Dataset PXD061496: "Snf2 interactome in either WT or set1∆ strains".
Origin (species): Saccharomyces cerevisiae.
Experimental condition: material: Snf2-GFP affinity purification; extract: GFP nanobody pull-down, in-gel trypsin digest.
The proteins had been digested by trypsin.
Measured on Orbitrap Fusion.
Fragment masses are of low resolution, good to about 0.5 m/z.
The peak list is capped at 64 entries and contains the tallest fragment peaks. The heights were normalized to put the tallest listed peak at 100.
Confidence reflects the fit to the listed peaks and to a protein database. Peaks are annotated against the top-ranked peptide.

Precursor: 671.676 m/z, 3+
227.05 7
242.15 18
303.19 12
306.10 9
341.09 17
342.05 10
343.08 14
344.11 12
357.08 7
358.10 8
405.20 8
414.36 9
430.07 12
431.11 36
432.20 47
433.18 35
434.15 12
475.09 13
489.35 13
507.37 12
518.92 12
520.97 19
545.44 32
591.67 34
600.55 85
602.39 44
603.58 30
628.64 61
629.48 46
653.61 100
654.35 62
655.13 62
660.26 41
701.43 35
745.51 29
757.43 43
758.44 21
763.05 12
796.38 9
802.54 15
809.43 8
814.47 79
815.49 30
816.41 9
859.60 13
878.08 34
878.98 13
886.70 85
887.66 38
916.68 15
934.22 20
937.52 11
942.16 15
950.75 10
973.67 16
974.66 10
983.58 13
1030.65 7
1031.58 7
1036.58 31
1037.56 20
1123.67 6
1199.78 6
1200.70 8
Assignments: [(303.19, "y3"), (432.20, "y4"), (545.44, "y5"), (745.51, "y7"), (859.60, "y8"), (973.67, "y9"), (1199.78, "y11"), (600.55, "y11++"), (886.70, "y15++"), (950.75, "y16++"), (242.15, "b2"), (814.47, "b6"), (520.97, "b8++"), (934.22, "b16++"), (414.36, "y4-H2O"), (796.38, "b6-H2O"), (815.49, "b6 iso1"), (974.66, "y9 iso1")]
Sequence: IQKEEE[+57.0215]PENNTVIEGVK
Match confidence: outside chance
Competing matches: IQKEE[+57.0215]EPENNTVIEGVK, outside chance; IQKE[+57.0215]EEPENNTVIEGVK, outside chance; IQKEEEPENNTVIE[+57.0215]GVK, outside chance
Localization is not certain.